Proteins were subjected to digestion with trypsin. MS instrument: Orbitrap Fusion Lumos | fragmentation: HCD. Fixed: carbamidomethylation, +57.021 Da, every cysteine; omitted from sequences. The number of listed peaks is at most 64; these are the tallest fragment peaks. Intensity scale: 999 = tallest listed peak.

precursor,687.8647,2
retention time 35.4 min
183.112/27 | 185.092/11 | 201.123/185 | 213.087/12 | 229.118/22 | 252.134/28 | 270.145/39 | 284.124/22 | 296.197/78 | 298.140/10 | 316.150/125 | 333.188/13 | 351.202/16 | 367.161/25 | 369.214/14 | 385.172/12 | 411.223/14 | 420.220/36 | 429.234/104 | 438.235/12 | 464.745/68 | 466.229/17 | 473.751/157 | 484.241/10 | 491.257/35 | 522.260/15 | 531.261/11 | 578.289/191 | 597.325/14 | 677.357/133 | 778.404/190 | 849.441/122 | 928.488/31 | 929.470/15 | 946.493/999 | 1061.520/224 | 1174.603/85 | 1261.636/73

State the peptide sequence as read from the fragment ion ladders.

At charge 2+, a precursor m/z of 687.8647 gives a neutral mass of 1373.715 Da.

y ladder as read from the C-terminus, with water plus a proton (19.018) as the base:
y(n) 333.188: +314.170 = a gap consistent with K + W
y(n) 420.220: +87.032 = S
y(n) 491.257: +71.037 = A
y(n) 578.289: +87.032 = S
y(n) 677.357: +99.068 = V
y(n) 778.404: +101.047 = T
y(n) 849.441: +71.037 = A
y(n) 946.493: +97.052 = P
y(n) 1061.520: +115.027 = D
y(n) 1174.603: +113.083 = L/I
y(n) 1261.636: +87.033 = S
Subtracting the last y ion from MH+: 113.09 = L/I

b series, read from the N-terminus, beginning at a proton (1.007):
b2 201.123: +200.116 = a gap consistent with L/I + S, or T + V
b4 429.234: +228.111 = a gap consistent with D + L/I, or E + V, or M + P
b6 597.325: +168.091 = a gap consistent with A + P

From these steps alone: LSLDPATVSAS<gap 314.170>. L = Leu or Ile.

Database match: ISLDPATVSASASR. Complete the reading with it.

ASR weighs 314.170, for the gap of 314.170.
Its calculated mass is 1373.715 Da, and the precursor gives 1373.715.

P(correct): 99%
Interpreted peaks:
m/z 333.188: y3
m/z 420.220: y4
m/z 491.257: y5
m/z 578.289: y6
m/z 677.357: y7
m/z 778.404: y8
m/z 849.441: y9
m/z 946.493: y10
m/z 473.751: y10²⁺
m/z 1061.520: y11
m/z 531.261: y11²⁺
m/z 1174.603: y12
m/z 1261.636: y13
m/z 201.123: b2
m/z 429.234: b4
m/z 597.325: b6
m/z 928.488: y10-H2O
m/z 929.470: y10-NH3
m/z 464.745: y10-H2O²⁺
m/z 522.260: y11-H2O²⁺
m/z 183.112: b2-H2O
m/z 296.197: b3-H2O
m/z 411.223: b4-H2O
m/z 185.092: int. DP-CO
m/z 213.087: int. DP
m/z 229.118: int. LD
m/z 252.134: int. PAT-H2O
m/z 270.145: int. PAT
m/z 284.124: int. DPA
m/z 298.140: int. SLD-H2O
m/z 316.150: int. SLD
m/z 369.214: int. PATV
m/z 385.172: int. DPAT